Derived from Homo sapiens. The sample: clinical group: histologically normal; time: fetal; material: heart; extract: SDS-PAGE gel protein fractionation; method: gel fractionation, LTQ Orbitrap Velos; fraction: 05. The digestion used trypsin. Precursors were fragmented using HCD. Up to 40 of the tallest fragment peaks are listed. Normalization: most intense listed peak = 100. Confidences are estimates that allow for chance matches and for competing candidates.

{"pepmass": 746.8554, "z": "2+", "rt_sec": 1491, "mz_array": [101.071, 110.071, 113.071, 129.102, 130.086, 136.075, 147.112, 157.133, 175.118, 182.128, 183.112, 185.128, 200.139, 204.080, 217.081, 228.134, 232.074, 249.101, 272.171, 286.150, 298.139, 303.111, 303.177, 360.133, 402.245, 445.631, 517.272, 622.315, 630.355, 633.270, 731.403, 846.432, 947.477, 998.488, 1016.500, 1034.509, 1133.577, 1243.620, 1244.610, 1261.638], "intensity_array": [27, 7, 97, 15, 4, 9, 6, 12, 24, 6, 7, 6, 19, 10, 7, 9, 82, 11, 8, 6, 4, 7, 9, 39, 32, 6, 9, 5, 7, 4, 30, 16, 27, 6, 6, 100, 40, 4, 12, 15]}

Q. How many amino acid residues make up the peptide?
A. The peptide is 13 residues long.

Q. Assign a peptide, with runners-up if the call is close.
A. [+43.0058]-GMQVSTDTLDVQR - secure

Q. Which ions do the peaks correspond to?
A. 101.071 imm Q, 175.118 y1, 200.139 QV-CO internal, 204.080 a2, 217.081 TD internal, 228.134 QV internal, 232.074 b2, 286.150 y2-NH3, 303.177 y2, 360.133 b3, 402.245 y3, 517.272 y4, 622.315 y11-H2O 2+, 630.355 y5, 731.403 y6, 846.432 y7, 947.477 y8, 1016.500 y9-H2O, 1034.509 y9, 1133.577 y10, 1243.620 y11-H2O, 1244.610 y11-NH3, 1261.638 y11

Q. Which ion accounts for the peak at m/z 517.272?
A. The ion observed at m/z 517.272 is y4. It represents the last 4 residues (DVQR), charge 1+.